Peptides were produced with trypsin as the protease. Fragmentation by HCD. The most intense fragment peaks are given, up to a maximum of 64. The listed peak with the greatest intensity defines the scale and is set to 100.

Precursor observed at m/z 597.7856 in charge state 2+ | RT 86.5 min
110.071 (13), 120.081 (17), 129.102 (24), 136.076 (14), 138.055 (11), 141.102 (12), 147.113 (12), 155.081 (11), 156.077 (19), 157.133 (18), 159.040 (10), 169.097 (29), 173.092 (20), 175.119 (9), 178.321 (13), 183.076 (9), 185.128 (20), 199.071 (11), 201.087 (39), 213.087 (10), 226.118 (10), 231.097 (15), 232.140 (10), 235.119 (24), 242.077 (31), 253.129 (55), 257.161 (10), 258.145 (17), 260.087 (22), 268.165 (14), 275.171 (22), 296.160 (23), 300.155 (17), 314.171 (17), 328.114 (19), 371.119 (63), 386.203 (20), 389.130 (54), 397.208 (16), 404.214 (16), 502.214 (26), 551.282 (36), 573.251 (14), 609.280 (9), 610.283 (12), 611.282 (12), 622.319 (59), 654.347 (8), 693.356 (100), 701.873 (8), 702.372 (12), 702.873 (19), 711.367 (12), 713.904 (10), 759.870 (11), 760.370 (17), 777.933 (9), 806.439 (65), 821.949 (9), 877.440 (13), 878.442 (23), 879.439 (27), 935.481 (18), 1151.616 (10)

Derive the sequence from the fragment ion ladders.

Precursor m/z 597.7856 at 2+ works out to 1193.557 Da neutral mass.

With water plus a proton (19.018) as the starting point, the y ladder from the C-terminus reads:
y1 147.113: +128.095 = K
y2 275.171: +128.058 = Q
y3 404.214: +129.043 = E
y4 551.282: +147.068 = F
y5 622.319: +71.037 = A
y6 693.356: +71.037 = A
y7 806.439: +113.083 = L/I
y8 935.481: +129.042 = E
From the end of the y ladder to the whole peptide (MH+): 259.08 = tentatively C(+57.02) + V, or M + Q, order unknown

b series, N-terminal residue first, counted from a proton (1.007):
b1 159.040: +158.033 = D with the terminal +43.01
b2 260.087: +101.047 = T
b3 389.130: +129.043 = E
b4 502.214: +113.084 = L/I
b5 573.251: +71.037 = A

The sequence assigned to this spectrum is [Carbamyl]-DTELAAFEQK, and its computed mass is 1193.556 Da. Telling L from I takes more than these masses.

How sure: probable
Peaks accounted for:
120.08  imm(F)
129.10  y1-H2O
147.11  y1
157.13  int(LA-CO)
159.04  b1
185.13  int(LA)
213.09  int(TE-H2O)
231.10  int(TE)
242.08  b2-H2O
257.16  y2-H2O
258.15  y2-NH3
260.09  b2
275.17  y2
296.16  int(ELA-H2O)
314.17  int(ELA)
371.12  b3-H2O
386.20  y3-H2O
389.13  b3
404.21  y3
502.21  b4
551.28  y4
573.25  b5
622.32  y5
693.36  y6
806.44  y7
935.48  y8